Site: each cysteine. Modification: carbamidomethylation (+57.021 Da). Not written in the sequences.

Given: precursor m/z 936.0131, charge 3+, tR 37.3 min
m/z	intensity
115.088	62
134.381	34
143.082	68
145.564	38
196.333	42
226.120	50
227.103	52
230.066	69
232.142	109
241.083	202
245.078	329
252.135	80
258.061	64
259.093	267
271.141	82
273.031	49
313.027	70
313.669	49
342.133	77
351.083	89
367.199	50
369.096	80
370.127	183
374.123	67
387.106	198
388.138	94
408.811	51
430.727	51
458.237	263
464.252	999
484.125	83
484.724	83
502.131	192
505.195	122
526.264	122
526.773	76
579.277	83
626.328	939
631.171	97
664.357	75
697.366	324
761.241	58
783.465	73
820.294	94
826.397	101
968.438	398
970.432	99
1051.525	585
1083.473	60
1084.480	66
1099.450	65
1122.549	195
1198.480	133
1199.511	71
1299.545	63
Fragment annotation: 241.083 b2-H2O, 259.093 b2, 342.133 int(DPE), 367.199 y3, 370.127 b3-H2O, 374.123 int(EED), 388.138 b3, 464.252 y4, 484.724 y8++, 505.195 int(DPEY), 579.277 y5, 761.241 b6, 968.438 y8, 1083.473 y9, 1084.480 y9 isotope, 1198.480 y10, 1299.545 y11
Putative IDs:
1) EEEDEEEEEEETTDDPEYDPGYK (prob. 90%)
PTMs: none
Monoisotopic mass: 2805.0308 Da
Precursor mass error: -4.8 ppm
Backbone bonds with an ion: 10 of 22
Source protein: Zinc finger protein 428 (ZNF428, Q96B54)
Position in protein: 44-66
Protein's organism: Homo sapiens
Observed mass: 2805.017 Da
Order not shown by the fragments: D4-E6, E7-T12, P16-Y18, G21-K23

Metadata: Sampled organism(s): Homo sapiens. How were the ions fragmented? By HCD.